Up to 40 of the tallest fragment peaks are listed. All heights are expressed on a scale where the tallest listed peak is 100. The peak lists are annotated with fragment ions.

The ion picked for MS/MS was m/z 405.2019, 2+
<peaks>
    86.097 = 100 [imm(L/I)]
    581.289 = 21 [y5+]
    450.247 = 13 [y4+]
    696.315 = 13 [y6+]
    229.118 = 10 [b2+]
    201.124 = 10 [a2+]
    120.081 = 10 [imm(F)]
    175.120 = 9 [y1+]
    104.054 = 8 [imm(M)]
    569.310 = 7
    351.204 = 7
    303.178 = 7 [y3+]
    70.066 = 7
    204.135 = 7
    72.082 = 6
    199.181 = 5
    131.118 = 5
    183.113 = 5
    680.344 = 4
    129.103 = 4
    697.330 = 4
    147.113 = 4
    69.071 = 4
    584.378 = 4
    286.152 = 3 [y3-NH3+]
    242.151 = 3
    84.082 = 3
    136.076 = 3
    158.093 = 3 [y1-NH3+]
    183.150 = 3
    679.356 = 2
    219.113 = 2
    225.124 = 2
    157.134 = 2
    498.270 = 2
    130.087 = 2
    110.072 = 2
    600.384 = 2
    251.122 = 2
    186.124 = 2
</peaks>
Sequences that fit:
  IDMFGAR - 0.99
PTMs: none
Molecular formula: C35H56N10O10S
Mass error: -1.1 ppm
Matched intensity: 67%
Cleavages seen: 5 of 6
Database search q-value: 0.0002
From protein: Nitrite reductase [NAD(P)H] (SMACR_03842, A0A8S9A529)
Protein positions: 478-484

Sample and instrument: The sample originates from Sordaria macrospora. The study establishes TurboID-based proximity labeling (BioID) in the filamentous fungus Sordaria macrospora, using the STRIPAK complex interactor SCI1 as bait. Four biological replicates of a deletion strain complemented with SCI1-TurboID and four of a control strain expressing free TurboID were biotin-boosted, and biotinylated proteins were affinity-enriched and quantified label-free. The sample: material: mycelium; medium: Sordaria Westergaard's medium with 50 nM biotin and 40 mg/L arginine; time: 4 days growth; treatment: biotin boost 10 µM, 30 min; extract: biotin affinity purification (Strep-Tactin). Proteins were subjected to digestion with trypsin. Instrument of acquisition: Q Exactive HF. Where isotope peaks gave a fragment's charge, it was converted to its singly charged m/z.